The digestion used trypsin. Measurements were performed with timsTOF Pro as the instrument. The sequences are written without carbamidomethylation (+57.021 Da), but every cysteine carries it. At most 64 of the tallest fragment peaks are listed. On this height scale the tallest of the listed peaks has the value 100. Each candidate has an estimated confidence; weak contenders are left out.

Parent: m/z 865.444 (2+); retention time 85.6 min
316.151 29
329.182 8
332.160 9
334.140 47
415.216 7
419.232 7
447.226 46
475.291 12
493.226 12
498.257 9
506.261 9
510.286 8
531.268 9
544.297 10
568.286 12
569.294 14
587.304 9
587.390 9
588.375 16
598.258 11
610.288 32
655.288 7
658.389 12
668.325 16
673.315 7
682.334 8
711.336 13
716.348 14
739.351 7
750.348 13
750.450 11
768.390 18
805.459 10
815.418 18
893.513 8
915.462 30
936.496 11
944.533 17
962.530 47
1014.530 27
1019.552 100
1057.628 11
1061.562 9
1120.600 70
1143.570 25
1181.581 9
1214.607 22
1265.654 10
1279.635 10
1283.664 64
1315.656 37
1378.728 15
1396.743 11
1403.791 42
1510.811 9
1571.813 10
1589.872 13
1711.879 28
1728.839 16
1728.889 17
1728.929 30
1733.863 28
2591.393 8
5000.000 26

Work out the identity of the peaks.
1019.552 → y9
1120.600 → y10
1283.664 → y11
334.140 → b3
962.530 → y8
447.226 → b4
610.288 → b5
1378.728 → y12-H2O
711.336 → b6
750.348 → b7-H2O
1396.743 → y12
750.450 → y6
1265.654 → y11-H2O
587.390 → y5
419.232 → a4

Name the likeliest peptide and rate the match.
DAFIYTGPDYSVLLR
Probability correct: 0.99
Competing matches: n/a

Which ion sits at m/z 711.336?
That peak, m/z 711.336, is b6: the first 6 residues (DAFIYT), charge 1+.